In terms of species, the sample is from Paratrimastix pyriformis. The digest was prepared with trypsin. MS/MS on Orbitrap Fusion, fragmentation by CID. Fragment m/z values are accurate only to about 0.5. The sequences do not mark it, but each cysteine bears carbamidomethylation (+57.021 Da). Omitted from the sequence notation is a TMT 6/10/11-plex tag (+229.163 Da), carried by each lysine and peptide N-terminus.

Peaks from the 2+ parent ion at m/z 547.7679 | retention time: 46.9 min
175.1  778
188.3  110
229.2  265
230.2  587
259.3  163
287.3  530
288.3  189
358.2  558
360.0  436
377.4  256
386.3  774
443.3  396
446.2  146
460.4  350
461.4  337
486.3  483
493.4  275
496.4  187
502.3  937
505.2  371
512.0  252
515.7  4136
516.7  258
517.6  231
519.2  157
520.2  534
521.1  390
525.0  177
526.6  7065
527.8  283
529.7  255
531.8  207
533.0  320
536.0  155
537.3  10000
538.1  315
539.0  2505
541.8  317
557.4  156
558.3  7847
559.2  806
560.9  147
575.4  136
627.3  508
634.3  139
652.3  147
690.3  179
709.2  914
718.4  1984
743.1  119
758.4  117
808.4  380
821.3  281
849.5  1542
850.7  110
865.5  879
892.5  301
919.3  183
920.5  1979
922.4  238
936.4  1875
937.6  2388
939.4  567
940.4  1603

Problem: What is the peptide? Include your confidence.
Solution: GVGDCMAR, 0.99

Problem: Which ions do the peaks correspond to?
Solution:
ion	m/z
y1+	175.1
y2-NH3+	229.2
b1+	287.3
a2+	358.2
b2+	386.3
b3+	443.3
y4-NH3+	520.2
y4+	537.3
y4+ iso1	538.1
precursor-H2O++	539.0
b4+	558.3
b4+ iso1	559.2
y6+	709.2
b5+	718.4
y7+	808.4
b6+	849.5
a7+	892.5
b7+	920.5

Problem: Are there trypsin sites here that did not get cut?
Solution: Zero missed sites.

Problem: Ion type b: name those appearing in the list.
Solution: b1, b2, b3, b4, b5, b6 and b7.

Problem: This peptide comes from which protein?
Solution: Transporter (PAPYR_9565, A0ABQ8U837), residues 274 to 281.